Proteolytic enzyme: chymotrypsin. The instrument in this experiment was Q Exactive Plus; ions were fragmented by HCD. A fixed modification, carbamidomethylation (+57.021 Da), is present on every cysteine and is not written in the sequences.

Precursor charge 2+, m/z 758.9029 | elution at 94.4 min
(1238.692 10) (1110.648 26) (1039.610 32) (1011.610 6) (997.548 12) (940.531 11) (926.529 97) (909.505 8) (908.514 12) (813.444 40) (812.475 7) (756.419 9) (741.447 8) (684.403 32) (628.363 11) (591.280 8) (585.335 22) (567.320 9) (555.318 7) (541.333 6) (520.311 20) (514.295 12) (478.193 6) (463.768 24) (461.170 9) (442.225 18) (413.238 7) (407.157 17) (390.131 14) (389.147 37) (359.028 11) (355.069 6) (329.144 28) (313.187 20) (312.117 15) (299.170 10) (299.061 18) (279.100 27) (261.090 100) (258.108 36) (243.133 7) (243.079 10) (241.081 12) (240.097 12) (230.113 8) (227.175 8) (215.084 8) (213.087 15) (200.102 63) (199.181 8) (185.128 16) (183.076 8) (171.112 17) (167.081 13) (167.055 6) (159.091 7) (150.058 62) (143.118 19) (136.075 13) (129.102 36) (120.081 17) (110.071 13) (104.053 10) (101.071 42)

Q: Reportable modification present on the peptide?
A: No, none.

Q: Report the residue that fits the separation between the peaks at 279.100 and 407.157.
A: Here the gap is 128.057, a match for glutamine (Q) with its residue mass of 128.059.

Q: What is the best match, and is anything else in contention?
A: GLQSKAVEILAQEM
Chance of being right: 99%

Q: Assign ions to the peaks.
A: Imm-Q at 101.071 | Imm-M at 104.053 | a2 at 143.118 | y1 at 150.058 | b2 at 171.112 | internal-LA at 185.128 | internal-IL-CO at 199.181 | internal-AQ at 200.102 | internal-IL at 227.175 | internal-QE-CO at 230.113 | internal-QE-H2O at 240.097 | internal-EI at 243.133 | internal-QE at 258.108 | y2-H2O at 261.090 | y2 at 279.100 | b3 at 299.170 | internal-LAQ at 313.187 | internal-AQE at 329.144 | y3-H2O at 389.147 | y3-NH3 at 390.131 | y3 at 407.157 | internal-AVEI at 413.238 | internal-LAQE at 442.225 | y4-NH3 at 461.170 | b9++ at 463.768 | y4 at 478.193 | b5 at 514.295 | b10++ at 520.311 | b6-H2O at 567.320 | b6 at 585.335 | y5 at 591.280 | b7 at 684.403 | b8 at 813.444 | b9-H2O at 908.514 | b9-NH3 at 909.505 | b9 at 926.529 | a10 at 1011.610 | b10 at 1039.610 | b11 at 1110.648

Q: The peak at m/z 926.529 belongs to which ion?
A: Peak at m/z 926.529, assigned b9: the first 9 residues (GLQSKAVEI), charge 1+.

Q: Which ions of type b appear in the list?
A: b2, b3, b5, b6, b7, b8, b9, b10 and b11.

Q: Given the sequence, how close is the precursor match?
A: The expected m/z is 758.9056, making the error -3.6 ppm.

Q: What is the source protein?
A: Sterol carrier protein 2 (SCP2, P22307), residues 246 to 259.